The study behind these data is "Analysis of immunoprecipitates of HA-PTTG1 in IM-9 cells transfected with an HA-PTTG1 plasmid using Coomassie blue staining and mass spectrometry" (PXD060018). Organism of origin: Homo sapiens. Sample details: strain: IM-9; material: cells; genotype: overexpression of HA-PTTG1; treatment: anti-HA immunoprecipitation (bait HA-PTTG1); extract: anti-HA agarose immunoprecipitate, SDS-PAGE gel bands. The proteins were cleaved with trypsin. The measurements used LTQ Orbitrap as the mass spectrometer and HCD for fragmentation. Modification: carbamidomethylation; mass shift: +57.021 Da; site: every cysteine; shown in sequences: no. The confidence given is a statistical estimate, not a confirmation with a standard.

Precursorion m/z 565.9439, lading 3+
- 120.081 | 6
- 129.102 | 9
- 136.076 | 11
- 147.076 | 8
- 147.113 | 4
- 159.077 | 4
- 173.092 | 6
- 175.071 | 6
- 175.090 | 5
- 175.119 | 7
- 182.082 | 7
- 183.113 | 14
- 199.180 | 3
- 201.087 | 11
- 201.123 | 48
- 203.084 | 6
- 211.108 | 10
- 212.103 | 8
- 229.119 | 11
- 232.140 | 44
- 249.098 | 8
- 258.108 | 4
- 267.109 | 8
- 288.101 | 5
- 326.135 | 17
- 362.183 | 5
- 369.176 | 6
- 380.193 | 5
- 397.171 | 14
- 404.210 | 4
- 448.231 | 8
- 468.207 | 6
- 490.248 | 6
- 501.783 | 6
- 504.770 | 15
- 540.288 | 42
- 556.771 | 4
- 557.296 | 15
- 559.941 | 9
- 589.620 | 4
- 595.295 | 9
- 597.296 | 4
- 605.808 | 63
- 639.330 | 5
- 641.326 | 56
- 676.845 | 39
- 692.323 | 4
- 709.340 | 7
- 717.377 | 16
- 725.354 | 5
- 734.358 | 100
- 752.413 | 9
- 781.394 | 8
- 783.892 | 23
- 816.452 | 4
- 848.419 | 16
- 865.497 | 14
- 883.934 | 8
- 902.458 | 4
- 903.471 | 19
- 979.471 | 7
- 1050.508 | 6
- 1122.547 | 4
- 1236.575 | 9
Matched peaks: y1 +R = 175.119; y2 +G = 232.140; y7 = 781.394; y9++ +AR = 504.770; y10++ +A = 540.288; y11++ +M = 605.808; y12++ +A = 641.326; y13++ +A = 676.845; y14++ +D = 734.358; y15++ +V = 783.892; b2 +EV = 229.119; b12 = 1236.575; y11-NH3++ = 597.296; y14-H2O++ = 725.354; b2-H2O = 211.108; b3-H2O = 326.135; b4-H2O = 397.171; b5-H2O = 468.207; a2 = 201.123; precursor-H2O+++ = 559.941; precursor++ = 848.419; int(AM-CO) = 175.090; int(AM) = 203.084; int(DAA) = 258.108
Assignment: EVDAAMAARPHSIDGR (0.99)
Molecular formula: C69H114N24O24S; Monoisotopic mass: 1694.8159 Da; Share of listed intensity explained: 65%; Bond coverage: 11 of 15; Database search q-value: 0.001; Source protein: Heterogeneous nuclear ribonucleoproteins A2/B1 (HNRNPA2B1, P22626); Neutral mass: 1694.810 Da; Specificity: one end was not made by the enzyme